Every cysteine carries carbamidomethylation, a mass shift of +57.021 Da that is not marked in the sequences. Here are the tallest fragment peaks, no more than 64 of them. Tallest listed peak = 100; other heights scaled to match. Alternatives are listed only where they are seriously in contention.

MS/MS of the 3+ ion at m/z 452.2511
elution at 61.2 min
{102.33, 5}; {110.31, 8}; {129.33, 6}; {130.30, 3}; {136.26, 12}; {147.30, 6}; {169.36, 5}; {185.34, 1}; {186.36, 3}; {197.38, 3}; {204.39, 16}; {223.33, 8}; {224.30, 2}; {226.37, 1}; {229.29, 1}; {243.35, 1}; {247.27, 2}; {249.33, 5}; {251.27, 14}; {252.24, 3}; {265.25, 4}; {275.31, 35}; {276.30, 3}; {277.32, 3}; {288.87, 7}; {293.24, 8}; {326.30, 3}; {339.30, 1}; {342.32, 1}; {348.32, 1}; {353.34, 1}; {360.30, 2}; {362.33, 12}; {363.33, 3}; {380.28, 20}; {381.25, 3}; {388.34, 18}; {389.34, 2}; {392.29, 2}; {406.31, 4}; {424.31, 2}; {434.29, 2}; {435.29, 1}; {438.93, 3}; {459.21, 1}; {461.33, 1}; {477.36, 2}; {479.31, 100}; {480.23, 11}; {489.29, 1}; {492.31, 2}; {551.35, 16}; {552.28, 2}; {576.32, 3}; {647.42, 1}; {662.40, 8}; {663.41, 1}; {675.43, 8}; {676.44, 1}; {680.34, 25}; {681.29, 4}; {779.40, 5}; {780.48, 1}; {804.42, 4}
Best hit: HIEVPVEYIAGK
Probability correct: 0.99
Not ruled out: none
Modified residues: none
Explained intensity: 78%
Cleavages seen: 10 of 11
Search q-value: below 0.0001
Precursor neutral mass: 1353.731 Da
Stretches of unproven order: H1-I2
Fragment annotation:
{102.33, 5} <?>; {110.31, 8} <?>; {129.33, 6} <?>; {130.30, 3} <?>; {136.26, 12} <immonium Y>; {147.30, 6} <y1>; {169.36, 5} <?>; {185.34, 1} <?>; {186.36, 3} <?>; {197.38, 3} <?>; {204.39, 16} <y2>; {223.33, 8} <a2>; {224.30, 2} <?>; {226.37, 1} <?>; {229.29, 1} <?>; {243.35, 1} <?>; {247.27, 2} <?>; {249.33, 5} <?>; {251.27, 14} <b2>; {252.24, 3} <?>; {265.25, 4} <?>; {275.31, 35} <y3>; {276.30, 3} <?>; {277.32, 3} <?>; {288.87, 7} <b5++>; {293.24, 8} <?>; {326.30, 3} <?>; {339.30, 1} <?>; {342.32, 1} <?>; {348.32, 1} <?>; {353.34, 1} <?>; {360.30, 2} <?>; {362.33, 12} <b3-H2O>; {363.33, 3} <b3-H2O 13C>; {380.28, 20} <b3>; {381.25, 3} <b3 13C>; {388.34, 18} <y4>; {389.34, 2} <y4 13C>; {392.29, 2} <?>; {406.31, 4} <?>; {424.31, 2} <?>; {434.29, 2} <?>; {435.29, 1} <?>; {438.93, 3} <y8++>; {459.21, 1} <?>; {461.33, 1} <?>; {477.36, 2} <?>; {479.31, 100} <b4>; {480.23, 11} <b4 13C>; {489.29, 1} <?>; {492.31, 2} <?>; {551.35, 16} <y5>; {552.28, 2} <y5 13C>; {576.32, 3} <?>; {647.42, 1} <?>; {662.40, 8} <y6-H2O>; {663.41, 1} <y6-H2O 13C>; {675.43, 8} <b6>; {676.44, 1} <b6 13C>; {680.34, 25} <y6>; {681.29, 4} <y6 13C>; {779.40, 5} <y7>; {780.48, 1} <y7 13C>; {804.42, 4} <b7>

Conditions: This one is from Salmonella phage SPN3US. Sample details: material: cells; medium: M9CA medium with glucose. Proteins were proteolysed with trypsin. The experiment used Orbitrap Fusion Lumos as its mass spectrometer. MS2 resolution: low (0.5 m/z tolerance).